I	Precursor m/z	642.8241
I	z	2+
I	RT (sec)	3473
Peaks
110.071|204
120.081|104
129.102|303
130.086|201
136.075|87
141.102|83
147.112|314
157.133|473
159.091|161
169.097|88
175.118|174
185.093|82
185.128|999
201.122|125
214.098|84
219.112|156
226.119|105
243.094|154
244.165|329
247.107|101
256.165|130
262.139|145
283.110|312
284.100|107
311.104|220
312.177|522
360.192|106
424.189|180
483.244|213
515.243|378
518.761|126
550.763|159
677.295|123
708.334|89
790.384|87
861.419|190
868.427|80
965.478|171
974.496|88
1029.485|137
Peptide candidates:
  LAAPSHWM(ox)LDK (near certain, 99%)
Modifications: oxidation on M8
Formula: C58H89N15O16S
Mass error: +0.3 ppm
Explained intensity: 57%
Protein match: 40S ribosomal protein S4 (DASC09_021130, A0AAV5QIW6)
Protein positions: 12-22
Measured neutral mass: 1283.634 Da
Residues whose order the peaks leave open: L1-A2, P4-H6, W7-L9
Fragment matches:
185.128 → b2
157.133 → a2
515.243 → y8++
147.112 → y1
129.102 → y1-H2O
483.244 → y8-CH4SO++
110.071 → immonium H
130.086 → y1-NH3
965.478 → y8-CH4SO
159.091 → immonium W
550.763 → y9++
262.139 → y2
1029.485 → y8
256.165 → b3
518.761 → y9-CH4SO++
708.334 → y5
169.097 → int. AP
141.102 → int. AP-CO
185.093 → int. PS
868.427 → y7-CH4SO

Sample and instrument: Protease: trypsin. Acquisition: HCD on Q Exactive.